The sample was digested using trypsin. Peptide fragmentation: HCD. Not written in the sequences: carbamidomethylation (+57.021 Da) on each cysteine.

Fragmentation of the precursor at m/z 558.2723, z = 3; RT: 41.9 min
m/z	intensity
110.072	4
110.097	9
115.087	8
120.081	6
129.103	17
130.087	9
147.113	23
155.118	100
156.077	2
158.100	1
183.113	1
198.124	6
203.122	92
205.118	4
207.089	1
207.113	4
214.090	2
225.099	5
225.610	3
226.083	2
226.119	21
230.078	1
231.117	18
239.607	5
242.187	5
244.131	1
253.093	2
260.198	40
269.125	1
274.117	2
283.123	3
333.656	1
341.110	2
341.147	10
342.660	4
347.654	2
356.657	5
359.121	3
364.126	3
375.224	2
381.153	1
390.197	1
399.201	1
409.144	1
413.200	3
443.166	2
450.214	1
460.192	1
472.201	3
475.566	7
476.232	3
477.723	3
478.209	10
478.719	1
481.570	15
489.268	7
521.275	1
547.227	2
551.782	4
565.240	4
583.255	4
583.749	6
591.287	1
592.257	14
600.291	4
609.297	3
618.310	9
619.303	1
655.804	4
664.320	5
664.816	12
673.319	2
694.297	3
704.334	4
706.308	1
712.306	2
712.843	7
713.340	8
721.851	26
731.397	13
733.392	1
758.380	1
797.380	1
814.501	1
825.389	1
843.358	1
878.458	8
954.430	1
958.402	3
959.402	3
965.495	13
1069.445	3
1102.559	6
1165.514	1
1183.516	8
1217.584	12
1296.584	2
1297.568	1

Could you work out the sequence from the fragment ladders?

The uncharged mass of the precursor at m/z 558.2723 (3+) is 1671.795 Da.

y series from the C-terminal end, starting value H2O + H+ (19.018):
y1 147.113: +128.095 = K
y2 260.198: +113.085 = L/I
y3 375.224: +115.026 = D
y4 489.268: +114.044 = N
y5 618.310: +129.042 = E
y6 731.397: +113.087 = L/I
y7 878.458: +147.061 = F
y8 965.495: +87.037 = S
y9 1102.559: +137.064 = H
y10 1217.584: +115.025 = possibly D
Delta (MH+ - last y): 455.22 = unidentified residues

Sequence with mass gaps: [455.22][115.025]HSFLENDLK. Leu and Ile weigh the same, so both are written L.

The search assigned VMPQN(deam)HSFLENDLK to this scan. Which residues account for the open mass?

455.22 Da is VMPQ, whose residues add up to 455.220.
115.025 Da is N(deam), whose residues add up to 115.027.
The peptide's calculated mass is 1671.793 Da.

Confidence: 98%
Ion assignments:
m/z 110.072: imm(H)
m/z 120.081: imm(F)
m/z 129.103: y1-H2O
m/z 130.087: y1-NH3
m/z 147.113: y1
m/z 198.124: int(PQ-CO)
m/z 203.122: a2
m/z 207.089: int(HS-H2O)
m/z 225.099: int(HS)
m/z 226.119: int(PQ)
m/z 230.078: int(ND)
m/z 231.117: b2
m/z 242.187: y2-H2O
m/z 253.093: int(N(deam)H)
m/z 260.198: y2
m/z 341.110: int(END-H2O)
m/z 341.147: int(PQN(deam))
m/z 359.121: int(END)
m/z 375.224: y3
m/z 381.153: int(QN(deam)H)
m/z 472.201: int(LEND)
m/z 478.209: int(PQN(deam)H)
m/z 481.570: y12+++
m/z 489.268: y4
m/z 551.782: y9++
m/z 565.240: int(PQN(deam)HS)
m/z 609.297: y10++
m/z 618.310: y5
m/z 664.320: y11-H2O++
m/z 664.816: y11-NH3++
m/z 673.319: y11++
m/z 712.306: int(PQN(deam)HSF)
m/z 712.843: y12-H2O++
m/z 713.340: y12-NH3++
m/z 721.851: y12++
m/z 731.397: y6
m/z 878.458: y7
m/z 965.495: y8
m/z 1102.559: y9
m/z 1217.584: y10